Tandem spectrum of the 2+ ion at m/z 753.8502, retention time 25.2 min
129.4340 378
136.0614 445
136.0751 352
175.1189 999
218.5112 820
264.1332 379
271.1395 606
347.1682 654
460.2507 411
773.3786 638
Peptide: AAQYANDGQQIGDR
Conf.: probable
Molecular formula: C61H95N21O24
Calculated monoisotopic mass: 1505.6859 Da
Intensity explained: 53%
Cleavages seen: 4 of 13
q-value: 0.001
Precursor neutral mass: 1505.686 Da
Residues whose order the peaks leave open: A1-Q3, Y4-Q10, G12-D13
Fragment matches:
m/z 175.1189: y1
m/z 347.1682: y3
m/z 271.1395: b3
m/z 460.2507: y4
m/z 136.0751: imm Y

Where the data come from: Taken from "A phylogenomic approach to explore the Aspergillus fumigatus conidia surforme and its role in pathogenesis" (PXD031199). Recorded for this sample: material: conidial surface peptides (trypsin shaving); medium: potato dextrose agar. The digesting enzyme was trypsin. What were the spectra measured on? Q Exactive HF.